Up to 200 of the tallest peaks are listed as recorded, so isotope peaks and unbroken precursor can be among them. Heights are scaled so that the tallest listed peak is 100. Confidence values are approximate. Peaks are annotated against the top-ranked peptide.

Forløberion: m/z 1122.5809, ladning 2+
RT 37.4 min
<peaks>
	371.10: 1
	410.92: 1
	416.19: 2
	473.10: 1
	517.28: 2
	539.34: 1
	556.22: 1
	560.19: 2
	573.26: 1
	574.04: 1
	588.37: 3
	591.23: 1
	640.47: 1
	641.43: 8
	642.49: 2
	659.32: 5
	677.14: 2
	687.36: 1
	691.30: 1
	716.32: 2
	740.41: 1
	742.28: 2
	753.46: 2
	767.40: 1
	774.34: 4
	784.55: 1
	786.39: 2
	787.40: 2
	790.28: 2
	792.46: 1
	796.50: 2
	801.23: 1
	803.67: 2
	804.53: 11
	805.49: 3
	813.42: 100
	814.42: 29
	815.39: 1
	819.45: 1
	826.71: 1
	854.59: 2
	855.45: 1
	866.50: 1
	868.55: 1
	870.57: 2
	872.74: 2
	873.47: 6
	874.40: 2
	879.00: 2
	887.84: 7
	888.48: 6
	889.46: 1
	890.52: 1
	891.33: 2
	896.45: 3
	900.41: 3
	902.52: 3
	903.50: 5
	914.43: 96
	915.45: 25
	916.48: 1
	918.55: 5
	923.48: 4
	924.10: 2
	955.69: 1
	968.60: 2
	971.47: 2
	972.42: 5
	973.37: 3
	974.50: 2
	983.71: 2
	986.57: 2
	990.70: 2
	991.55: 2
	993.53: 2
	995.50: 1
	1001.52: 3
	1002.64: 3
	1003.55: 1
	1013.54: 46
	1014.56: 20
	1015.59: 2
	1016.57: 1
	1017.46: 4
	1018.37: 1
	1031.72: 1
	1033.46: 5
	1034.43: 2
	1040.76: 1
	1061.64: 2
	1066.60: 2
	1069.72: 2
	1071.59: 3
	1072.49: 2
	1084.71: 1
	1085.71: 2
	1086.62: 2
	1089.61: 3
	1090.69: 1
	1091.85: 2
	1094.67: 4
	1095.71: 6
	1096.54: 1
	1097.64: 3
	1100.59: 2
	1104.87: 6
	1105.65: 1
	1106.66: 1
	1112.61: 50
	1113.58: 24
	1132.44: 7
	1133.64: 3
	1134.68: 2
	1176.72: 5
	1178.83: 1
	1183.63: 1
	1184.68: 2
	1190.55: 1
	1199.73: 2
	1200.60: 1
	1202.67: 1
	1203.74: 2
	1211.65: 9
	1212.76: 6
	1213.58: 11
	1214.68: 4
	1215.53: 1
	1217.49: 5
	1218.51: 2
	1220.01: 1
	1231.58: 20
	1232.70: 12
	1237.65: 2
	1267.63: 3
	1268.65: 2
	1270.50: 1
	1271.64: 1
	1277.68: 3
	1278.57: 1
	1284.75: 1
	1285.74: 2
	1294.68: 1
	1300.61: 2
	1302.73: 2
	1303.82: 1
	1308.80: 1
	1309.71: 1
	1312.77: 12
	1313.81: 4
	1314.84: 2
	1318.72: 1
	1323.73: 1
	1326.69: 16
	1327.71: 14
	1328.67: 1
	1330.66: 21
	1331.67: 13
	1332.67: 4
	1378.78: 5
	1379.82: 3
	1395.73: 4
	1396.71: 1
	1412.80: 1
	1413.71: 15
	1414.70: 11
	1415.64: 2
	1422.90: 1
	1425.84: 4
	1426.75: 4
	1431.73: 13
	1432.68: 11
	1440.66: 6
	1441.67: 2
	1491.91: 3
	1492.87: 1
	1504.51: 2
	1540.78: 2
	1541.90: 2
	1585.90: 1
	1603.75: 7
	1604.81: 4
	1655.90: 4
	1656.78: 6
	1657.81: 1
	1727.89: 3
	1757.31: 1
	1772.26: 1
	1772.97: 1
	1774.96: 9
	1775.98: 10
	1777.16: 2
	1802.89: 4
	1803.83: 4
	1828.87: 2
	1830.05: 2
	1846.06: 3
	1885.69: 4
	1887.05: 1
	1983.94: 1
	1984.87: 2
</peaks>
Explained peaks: y4 (416.19) | y5 (517.28) | y6 (588.37) | y7 (659.32) | y8 (716.32) | y9 (813.42) | y10 (914.43) | y11 (1013.54) | y12 (1112.61) | y13 (1211.65) | y14 (1326.69) | y15 (1425.84) | y16 (1540.78) | y17 (1655.90) | y18 (1802.89) | b8 (918.55) | b9 (1033.46) | b11 (1231.58) | b12 (1330.66) | b13 (1431.73) | b16 (1656.78) | b17 (1727.89) | b18 (1828.87) | y10-H2O (896.45) | y12-H2O (1094.67) | b8-H2O (900.41) | b11-H2O (1213.58) | b12-H2O (1312.77) | b13-H2O (1413.71) | y9 M+1 (814.42) | y10 M+1 (915.45) | y11 M+1 (1014.56) | b9 M+1 (1034.43) | y13 M+1 (1212.76) | b11 M+1 (1232.70) | b12-H2O M+1 (1313.81) | y14 M+1 (1327.71) | b12 M+1 (1331.67) | y15 M+1 (1426.75) | b13 M+1 (1432.68) | y16 M+1 (1541.90) | b16 M+1 (1657.81) | y18 M+1 (1803.83) | b18 M+1 (1830.05)
Plausible peptides:
1. IQSIFDDVDVVVTPGAATGPSR (confident)
Mods: none
Elemental formula: C98H158N26O34
Calculated mass: 2243.1434 Da
Error: +1.7 ppm
Backbone bonds with an ion: 15 of 21
Protein match: Putative amidase AmiB2 (amiB2, P9WQ97)

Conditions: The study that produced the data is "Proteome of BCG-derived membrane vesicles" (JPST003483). The sample analysed here came from Mycobacterium tuberculosis variant bovis BCG. Sample details: strain: BCG; material: membrane vesicles; extract: SDS-PAGE in-gel tryptic digest. Peptides were generated by digestion with trypsin. The mass spectrometer was LTQ Orbitrap Velos Pro. Fragment masses are of low resolution, good to about 0.5 m/z.